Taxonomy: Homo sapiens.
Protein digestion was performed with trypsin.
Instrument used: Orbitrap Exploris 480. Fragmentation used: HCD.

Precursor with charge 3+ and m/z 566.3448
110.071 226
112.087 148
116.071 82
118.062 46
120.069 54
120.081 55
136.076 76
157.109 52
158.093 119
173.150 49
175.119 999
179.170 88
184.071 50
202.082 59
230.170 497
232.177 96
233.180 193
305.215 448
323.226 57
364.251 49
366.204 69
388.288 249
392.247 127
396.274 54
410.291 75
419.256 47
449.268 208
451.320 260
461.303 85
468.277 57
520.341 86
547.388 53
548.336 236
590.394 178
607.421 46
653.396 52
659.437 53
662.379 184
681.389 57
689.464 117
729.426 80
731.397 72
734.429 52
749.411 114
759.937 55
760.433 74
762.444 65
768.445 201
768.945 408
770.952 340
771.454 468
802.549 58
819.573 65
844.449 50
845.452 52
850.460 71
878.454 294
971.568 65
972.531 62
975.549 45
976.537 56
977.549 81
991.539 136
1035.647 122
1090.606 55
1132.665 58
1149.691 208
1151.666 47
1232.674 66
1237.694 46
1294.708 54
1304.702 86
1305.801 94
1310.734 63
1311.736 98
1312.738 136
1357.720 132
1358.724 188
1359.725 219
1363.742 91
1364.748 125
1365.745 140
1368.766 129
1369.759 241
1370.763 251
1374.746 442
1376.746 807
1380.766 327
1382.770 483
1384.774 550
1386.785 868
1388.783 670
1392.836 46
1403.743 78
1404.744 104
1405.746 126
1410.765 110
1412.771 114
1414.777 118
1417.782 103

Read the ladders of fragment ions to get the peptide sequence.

Precursor at m/z 566.3448 and 3+, hence neutral mass 1696.013 Da.

y series (read from the C-terminus; start 19.018, water plus a proton):
y1 175.119: +156.101 = R
y2 607.421: +432.302 = K(+304.21)
y4 819.573: +212.152 = tentatively L/I + V, order unknown
y6 1035.647: +216.074 = tentatively C + L/I, or D + T, or E + S, order unknown
y7 1149.691: +114.044 = N
Step from the last y ion to MH+: 547.33 = tentatively R + S, after taking off the terminal +304.21, order unknown

b series (read from the N-terminus; start 1.007, a proton):
b1 392.247: +391.240 = S with the terminal +304.21
b2 449.268: +57.021 = G
b3 548.336: +99.068 = V
b4 662.379: +114.043 = N
b5 749.411: +87.032 = S
b6 878.454: +129.043 = E
b7 991.539: +113.085 = L/I
b8 1090.606: +99.067 = V
Remainder from the last b ion to MH+ minus water: 588.40 = tentatively K(+304.21) + R, order unknown

So the match is [+304.2071]-SGVNSELVK[+304.2071]R, and its mass works out to 1696.013 Da. The mass differences alone cannot distinguish L from I.

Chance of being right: 99%
Marked peaks:
112.087	immonium R-NH3
157.109	y1-H2O
158.093	y1-NH3
175.119	y1
305.215	whole tag
364.251	a1
392.247	b1
410.291	y4++
449.268	b2
520.341	a3
548.336	b3
590.394	y2-NH3
607.421	y2
653.396	y9++
662.379	b4
689.464	y3-NH3
731.397	b5-H2O
749.411	b5
802.549	y4-NH3
819.573	y4
850.460	a6
878.454	b6
991.539	b7
1035.647	y6
1090.606	b8
1132.665	y7-NH3
1149.691	y7